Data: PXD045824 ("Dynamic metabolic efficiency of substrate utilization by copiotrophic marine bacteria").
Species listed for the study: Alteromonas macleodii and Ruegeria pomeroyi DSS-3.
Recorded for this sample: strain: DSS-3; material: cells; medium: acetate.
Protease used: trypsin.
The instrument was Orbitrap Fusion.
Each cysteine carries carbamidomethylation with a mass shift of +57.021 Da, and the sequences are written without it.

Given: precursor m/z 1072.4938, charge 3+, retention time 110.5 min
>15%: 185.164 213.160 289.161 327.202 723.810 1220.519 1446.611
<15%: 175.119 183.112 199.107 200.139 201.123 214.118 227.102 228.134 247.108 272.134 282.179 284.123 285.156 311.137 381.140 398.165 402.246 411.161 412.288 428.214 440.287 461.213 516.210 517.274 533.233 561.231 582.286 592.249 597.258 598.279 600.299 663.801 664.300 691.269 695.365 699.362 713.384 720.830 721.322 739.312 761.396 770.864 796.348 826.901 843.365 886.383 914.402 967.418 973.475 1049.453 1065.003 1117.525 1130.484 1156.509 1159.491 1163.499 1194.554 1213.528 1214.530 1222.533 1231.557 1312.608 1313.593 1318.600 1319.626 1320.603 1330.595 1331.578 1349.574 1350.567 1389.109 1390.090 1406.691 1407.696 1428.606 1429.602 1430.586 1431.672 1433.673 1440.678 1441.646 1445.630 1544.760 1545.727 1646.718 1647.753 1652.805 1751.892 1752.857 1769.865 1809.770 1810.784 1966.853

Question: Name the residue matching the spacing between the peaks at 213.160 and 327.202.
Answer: The residue matching the gap of 114.042 is asparagine (N), residue mass 114.043.

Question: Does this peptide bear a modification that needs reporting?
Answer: No, nothing to report.

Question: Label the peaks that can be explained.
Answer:
m/z 175.12: y1 +R
m/z 289.16: y2 +N
m/z 461.21: y4 +GD
m/z 592.25: y5 +M
m/z 739.31: y6 +F
m/z 886.38: y7 +F
m/z 1049.45: y8 +Y
m/z 1163.50: y9 +N
m/z 1220.52: y10 +G
m/z 1349.57: y11 +E
m/z 1446.61: y12 +P
m/z 723.81: y12 2+
m/z 1646.72: y14 +TV
m/z 1809.77: y15 +Y
m/z 213.16: b2 +IV
m/z 327.20: b3 +N
m/z 440.29: b4 +I
m/z 1406.69: b14
m/z 1769.87: b17 +YTV
m/z 1312.61: b24 2+
m/z 272.13: y2-NH3
m/z 721.32: y6-H2O
m/z 1428.61: y12-H2O
m/z 1429.60: y12-NH3
m/z 1652.81: b16-H2O
m/z 826.90: b16-H2O 2+
m/z 1751.89: b17-H2O
m/z 1752.86: b17-NH3
m/z 185.16: a2
m/z 412.29: a4
m/z 183.11: internal TV-H2O
m/z 199.11: internal PE-CO
m/z 200.14: internal NI-CO
m/z 201.12: internal TV
m/z 214.12: internal VN
m/z 227.10: internal PE
m/z 228.13: internal NI
m/z 284.12: internal PEG
m/z 285.16: internal NIG
m/z 311.14: internal YF
m/z 398.17: internal PEGN
m/z 411.16: internal ASDH
m/z 561.23: internal PEGNY
m/z 1350.57: y11 M+1
m/z 1407.70: b14 M+1
m/z 1810.78: y15 M+1

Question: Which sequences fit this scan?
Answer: IVNIGNQASDHTGVYTVPEGNYFFMGDNR [0.99]

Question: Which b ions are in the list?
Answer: b2, b3, b4, b14, b17 and b24.